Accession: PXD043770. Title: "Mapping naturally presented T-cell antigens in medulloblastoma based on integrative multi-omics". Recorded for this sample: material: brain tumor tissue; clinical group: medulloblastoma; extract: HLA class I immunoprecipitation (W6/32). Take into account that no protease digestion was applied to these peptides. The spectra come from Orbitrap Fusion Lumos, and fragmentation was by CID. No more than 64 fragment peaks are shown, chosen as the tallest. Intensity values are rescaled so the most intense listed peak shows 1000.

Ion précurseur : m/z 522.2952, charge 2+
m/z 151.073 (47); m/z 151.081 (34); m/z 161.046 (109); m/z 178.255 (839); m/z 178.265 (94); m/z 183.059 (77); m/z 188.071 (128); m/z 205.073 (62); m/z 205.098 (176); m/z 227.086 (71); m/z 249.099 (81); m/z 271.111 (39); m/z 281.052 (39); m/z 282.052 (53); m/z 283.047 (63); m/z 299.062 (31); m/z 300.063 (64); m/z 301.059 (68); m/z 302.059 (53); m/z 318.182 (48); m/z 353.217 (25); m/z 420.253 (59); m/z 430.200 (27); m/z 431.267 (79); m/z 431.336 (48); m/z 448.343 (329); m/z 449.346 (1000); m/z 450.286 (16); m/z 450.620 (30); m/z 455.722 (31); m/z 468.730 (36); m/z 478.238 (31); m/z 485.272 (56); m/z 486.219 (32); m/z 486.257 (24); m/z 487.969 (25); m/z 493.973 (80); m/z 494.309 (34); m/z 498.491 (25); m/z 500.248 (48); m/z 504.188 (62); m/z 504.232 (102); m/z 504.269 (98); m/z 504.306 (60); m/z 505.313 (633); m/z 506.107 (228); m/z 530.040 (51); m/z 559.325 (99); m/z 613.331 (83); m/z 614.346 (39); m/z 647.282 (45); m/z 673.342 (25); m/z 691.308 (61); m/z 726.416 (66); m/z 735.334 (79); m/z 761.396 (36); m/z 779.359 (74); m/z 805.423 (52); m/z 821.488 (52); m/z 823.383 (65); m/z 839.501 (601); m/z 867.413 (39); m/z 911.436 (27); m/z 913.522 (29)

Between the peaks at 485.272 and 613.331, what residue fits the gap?
The distance between the peaks is 128.059, which fits the residue mass of glutamine (Q), 128.059.

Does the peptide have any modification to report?
No, none.

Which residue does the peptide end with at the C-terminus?
It is tryptophan (W).

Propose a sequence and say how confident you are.
QSGIVQLLW
Confidence: fairly high, 90%
Not ruled out: nothing close

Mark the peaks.
205.098  y1
318.182  y2
431.267  y3
485.272  b5
559.325  y4
613.331  b6
726.416  b7
821.488  b8-H2O
839.501  b8

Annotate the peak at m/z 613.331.
At m/z 613.331 the ion is b6, which denotes the first 6 residues (QSGIVQ), charge 1+.